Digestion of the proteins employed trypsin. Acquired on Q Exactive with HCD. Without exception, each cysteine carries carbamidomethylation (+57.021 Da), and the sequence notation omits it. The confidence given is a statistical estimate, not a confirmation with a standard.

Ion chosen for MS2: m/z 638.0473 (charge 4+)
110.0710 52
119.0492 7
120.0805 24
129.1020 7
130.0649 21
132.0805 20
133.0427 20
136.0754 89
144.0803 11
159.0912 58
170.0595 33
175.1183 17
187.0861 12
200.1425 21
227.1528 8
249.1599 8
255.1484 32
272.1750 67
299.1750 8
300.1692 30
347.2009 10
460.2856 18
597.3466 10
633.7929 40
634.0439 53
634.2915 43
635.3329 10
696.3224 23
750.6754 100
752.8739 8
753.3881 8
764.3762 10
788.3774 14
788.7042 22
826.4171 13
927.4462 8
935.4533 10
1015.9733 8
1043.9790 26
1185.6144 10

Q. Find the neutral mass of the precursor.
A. 2548.160 Da, the result of (m/z minus 1.00728) times 4.

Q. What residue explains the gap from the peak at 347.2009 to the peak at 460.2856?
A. Gap 113.0847: leucine or isoleucine (L/I), residue mass 113.0841.

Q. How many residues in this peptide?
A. Peptide length = 19 residues.

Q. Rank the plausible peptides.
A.
- WLYGCW(diox)FYRPNETFHLATR	90%

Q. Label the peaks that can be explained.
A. imm H 110.07 | imm F 120.08 | imm C(cam) 133.04 | imm Y 136.08 | imm W 159.09 | y1 175.12 | a2 272.18 | y5(2+) 299.18 | b2 300.17 | y3 347.20 | y4 460.29 | y5 597.35 | prec-17(4+) 633.79 | prec-17(4+)+i 634.04 | prec-17(4+)+2i 634.29 | y16(3+) 696.32 | y17(3+) 750.68 | y18(3+) 788.38 | y13(2+) 826.42 | y14(2+) 935.45 | y16(2+) 1043.98

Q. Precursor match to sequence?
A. Compared with the calculated m/z (638.0509), the error amounts to -5.7 ppm.

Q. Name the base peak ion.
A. m/z 750.6754 is identified as y17(3+), representing the last 17 residues (YGCWFYRPNETFHLATR), charge 3+.

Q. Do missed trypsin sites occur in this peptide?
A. None.